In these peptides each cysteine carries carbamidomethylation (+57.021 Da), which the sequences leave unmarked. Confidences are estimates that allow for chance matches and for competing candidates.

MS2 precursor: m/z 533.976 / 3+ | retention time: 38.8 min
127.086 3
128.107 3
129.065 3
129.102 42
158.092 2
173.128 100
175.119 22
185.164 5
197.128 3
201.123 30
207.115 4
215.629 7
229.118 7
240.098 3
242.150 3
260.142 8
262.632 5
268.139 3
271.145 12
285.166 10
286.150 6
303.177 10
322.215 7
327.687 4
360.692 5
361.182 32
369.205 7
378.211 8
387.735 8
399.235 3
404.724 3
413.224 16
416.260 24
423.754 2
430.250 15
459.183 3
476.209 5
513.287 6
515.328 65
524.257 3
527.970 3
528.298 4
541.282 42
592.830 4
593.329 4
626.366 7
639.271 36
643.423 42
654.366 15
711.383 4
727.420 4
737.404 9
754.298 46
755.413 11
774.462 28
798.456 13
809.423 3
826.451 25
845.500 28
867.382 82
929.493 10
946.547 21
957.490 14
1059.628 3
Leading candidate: RQQQLTAMKVIQR
Confidence in the match: tentative
Next best: RQQQLTAMKVLQR [tentative]
The I/L forms fit the peaks equally well.
Neutral mass: 1598.906 Da
Peak identities under the best match:
ion	m/z
y4	515.328
b4	541.282
y5	643.423
y6	774.462
y7	845.500
b7	826.451
y3	416.260
y1	175.119
y8	946.547
b3	413.224
b5	654.366
internal-AMKV	430.250
b8	957.490
a7	798.456
b4++	271.145
b6	755.413
y2	303.177
b2	285.166
a8	929.493
b6-H2O	737.404
y6++	387.735
internal-MK	260.142
b6++	378.211
y5++	322.215
b6-H2O++	369.205
y2-NH3	286.150
a4	513.287
b4-NH3++	262.632
b10++ isotope	593.329
a6	727.420
b3++	207.115
b5++	327.687
precursor-NH3+++	528.298
b10++	592.830
b7-NH3	809.423
y3-NH3	399.235
precursor-H2O+++	527.970
y9	1059.628
b7-H2O++	404.724
b2-NH3	268.139
b4-NH3	524.257
internal-QL	242.150
y1-NH3	158.092

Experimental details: The analysed material came from Homo sapiens. Experimental condition: clinical group: histologically normal; time: adult; material: gallbladder; extract: basic reversed-phase peptide fractionation; method: basic reversed-phase fractionation, LTQ Orbitrap Elite; fraction: 16. The proteins were cleaved with trypsin. Method used for fragmentation: HCD.